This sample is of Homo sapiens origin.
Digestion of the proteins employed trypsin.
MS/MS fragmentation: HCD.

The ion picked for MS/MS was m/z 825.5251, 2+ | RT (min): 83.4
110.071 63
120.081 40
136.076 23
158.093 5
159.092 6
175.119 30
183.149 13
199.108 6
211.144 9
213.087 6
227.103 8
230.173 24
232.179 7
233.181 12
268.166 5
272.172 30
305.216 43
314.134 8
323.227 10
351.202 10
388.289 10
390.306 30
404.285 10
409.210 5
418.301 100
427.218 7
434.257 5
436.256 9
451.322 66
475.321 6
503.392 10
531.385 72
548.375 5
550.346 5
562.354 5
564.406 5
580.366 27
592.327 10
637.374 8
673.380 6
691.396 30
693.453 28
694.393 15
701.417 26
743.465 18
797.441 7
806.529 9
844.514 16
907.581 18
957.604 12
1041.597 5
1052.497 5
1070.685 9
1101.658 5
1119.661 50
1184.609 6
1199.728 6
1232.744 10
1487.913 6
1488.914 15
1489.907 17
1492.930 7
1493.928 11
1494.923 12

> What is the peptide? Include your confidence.
(+304.21)-LLPDTILEK(+304.21)
Probability correct: 99%
Not ruled out: none

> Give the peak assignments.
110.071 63 ?
120.081 40 ?
136.076 23 ?
158.093 5 ?
159.092 6 ?
175.119 30 ?
183.149 13 internal-LP-CO
199.108 6 ?
211.144 9 internal-LP
213.087 6 internal-PD
227.103 8 ?
230.173 24 ?
232.179 7 ?
233.181 12 ?
268.166 5 ?
272.172 30 ?
305.216 43 tag ion
314.134 8 internal-PDT
323.227 10 ?
351.202 10 ?
388.289 10 ?
390.306 30 a_1
404.285 10 ?
409.210 5 ?
418.301 100 b_1
427.218 7 internal-LPDT
434.257 5 ?
436.256 9 ?
451.322 66 y_1
475.321 6 ?
503.392 10 a_2
531.385 72 b_2
548.375 5 ?
550.346 5 ?
562.354 5 y_2-H2O
564.406 5 ?
580.366 27 y_2
592.327 10 ?
637.374 8 ?
673.380 6 ?
691.396 30 ?
693.453 28 y_3
694.393 15 ?
701.417 26 ?
743.465 18 b_4
797.441 7 ?
806.529 9 y_4
844.514 16 b_5
907.581 18 y_5
957.604 12 b_6
1041.597 5 ?
1052.497 5 ?
1070.685 9 b_7
1101.658 5 y_7-H2O
1119.661 50 y_7
1184.609 6 ?
1199.728 6 b_8
1232.744 10 y_8
1487.913 6 ?
1488.914 15 ?
1489.907 17 ?
1492.930 7 ?
1493.928 11 ?
1494.923 12 ?

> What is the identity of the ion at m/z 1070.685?
Ion b_7 is the peak at m/z 1070.685: the first 7 residues (LLPDTIL), charge 1+.

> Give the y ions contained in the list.
y1, y2, y3, y4, y5, y7 and y8.

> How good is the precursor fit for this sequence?
Expected m/z 825.5203; deviation +5.8 ppm.

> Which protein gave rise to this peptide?
U3 small nucleolar RNA-associated protein NOL7 (NOL7, Q9UMY1), residues 113 to 121.